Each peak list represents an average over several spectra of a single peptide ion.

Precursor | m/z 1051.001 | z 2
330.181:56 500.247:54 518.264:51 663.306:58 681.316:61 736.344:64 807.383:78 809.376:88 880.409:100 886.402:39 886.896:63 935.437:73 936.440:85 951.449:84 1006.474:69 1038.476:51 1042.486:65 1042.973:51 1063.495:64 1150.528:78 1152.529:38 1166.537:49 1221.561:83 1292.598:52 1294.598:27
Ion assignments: 880.409 b8, 809.376 b7, 936.440 y9+i, 951.449 b9, 1221.561 y13, 807.383 y7, 1150.528 y12, 935.437 y9, 1006.474 y10, 1063.495 y11, 736.344 y6, 886.896 y18²⁺+i, 681.316 b6, 663.306 b6-H2O, 330.181 b3, 500.247 b5-H2O, 1292.598 y14, 1038.476 b10, 1166.537 b12, 886.402 y18²⁺, 1294.598 b14
Putative peptide: MVVSTYQAASGAGAAAM[+15.9949]EELK [0.99]
Modifications: oxidation on M17
Order not fixed by the main ion series: M1-V3, S4-Y6, G13-A14, A16-K21

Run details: The sample was sourced from Zea mays. The data were collected using CID fragmentation.